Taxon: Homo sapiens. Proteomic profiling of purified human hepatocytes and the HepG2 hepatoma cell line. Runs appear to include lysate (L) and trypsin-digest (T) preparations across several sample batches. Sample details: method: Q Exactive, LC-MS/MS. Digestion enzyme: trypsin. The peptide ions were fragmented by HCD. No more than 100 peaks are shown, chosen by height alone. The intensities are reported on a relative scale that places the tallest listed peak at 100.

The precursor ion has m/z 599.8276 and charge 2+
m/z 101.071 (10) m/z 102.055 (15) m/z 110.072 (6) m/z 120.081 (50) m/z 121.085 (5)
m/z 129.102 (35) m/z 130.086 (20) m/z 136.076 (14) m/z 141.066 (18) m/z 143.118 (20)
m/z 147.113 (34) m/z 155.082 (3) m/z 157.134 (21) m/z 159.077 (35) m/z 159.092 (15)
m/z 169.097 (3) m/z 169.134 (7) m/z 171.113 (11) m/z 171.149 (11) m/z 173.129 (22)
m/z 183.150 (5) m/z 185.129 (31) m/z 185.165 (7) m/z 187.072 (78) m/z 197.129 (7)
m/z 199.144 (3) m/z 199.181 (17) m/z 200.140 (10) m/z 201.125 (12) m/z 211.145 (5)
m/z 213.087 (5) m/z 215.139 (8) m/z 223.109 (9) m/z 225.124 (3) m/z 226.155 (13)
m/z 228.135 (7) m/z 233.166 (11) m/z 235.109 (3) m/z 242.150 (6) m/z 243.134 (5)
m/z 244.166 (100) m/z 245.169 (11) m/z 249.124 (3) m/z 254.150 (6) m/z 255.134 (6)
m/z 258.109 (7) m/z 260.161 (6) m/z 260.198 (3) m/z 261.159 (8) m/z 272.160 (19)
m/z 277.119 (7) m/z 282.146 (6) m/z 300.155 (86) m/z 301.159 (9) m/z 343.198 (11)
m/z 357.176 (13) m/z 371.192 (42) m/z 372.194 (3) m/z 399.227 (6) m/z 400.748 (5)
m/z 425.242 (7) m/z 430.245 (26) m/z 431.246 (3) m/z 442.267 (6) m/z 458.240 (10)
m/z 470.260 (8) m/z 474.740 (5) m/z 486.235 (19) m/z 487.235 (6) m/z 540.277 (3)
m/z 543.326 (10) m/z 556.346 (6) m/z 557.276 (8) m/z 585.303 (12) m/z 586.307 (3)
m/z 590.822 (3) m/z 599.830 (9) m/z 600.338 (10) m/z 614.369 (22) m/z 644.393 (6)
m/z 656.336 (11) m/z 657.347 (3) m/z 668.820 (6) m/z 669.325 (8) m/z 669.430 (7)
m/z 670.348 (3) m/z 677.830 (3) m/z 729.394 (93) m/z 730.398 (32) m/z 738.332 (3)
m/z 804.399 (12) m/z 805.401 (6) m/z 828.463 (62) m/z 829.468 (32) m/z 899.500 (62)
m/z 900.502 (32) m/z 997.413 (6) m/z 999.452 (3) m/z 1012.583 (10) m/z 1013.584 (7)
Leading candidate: GEIAVN(deam)ALWPK (0.99)
Share of listed intensity explained: 71% | Bonds covered: 9 of 10 | Protein: Hydroxysteroid dehydrogenase-like protein 2 (HSDL2, Q6YN16) | Taxon: Homo sapiens | Stretches of unproven order: G1-E2
Fragment matches:
147.113  y1
244.166  y2
430.245  y3
543.326  y4
614.369  y5
729.394  y6
828.463  y7
899.500  y8
1012.583  y9
187.072  b2
300.155  b3
371.192  b4
470.260  b5
129.102  y1-H2O
130.086  y1-NH3
226.155  y2-H2O
282.146  b3-H2O
159.077  a2
272.160  a3
343.198  a4
442.267  a5
590.822  precursor-H2O^2+
599.830  precursor^2+
143.118  int(AV-CO)
157.134  int(IA-CO)
171.113  int(AV)
185.129  int(IA)
215.139  int(EI-CO)
225.124  int(EI-H2O)
243.134  int(EI)
357.176  int(AVN(deam)A)
399.227  int(IAVN(deam))
486.235  int(N(deam)ALW)
102.055  imm(E)
159.092  imm(W)
245.169  y2 13C
301.159  b3 13C
372.194  b4 13C
431.246  y3 13C
487.235  int(N(deam)ALW) 13C
730.398  y6 13C
829.468  y7 13C
900.502  y8 13C
1013.584  y9 13C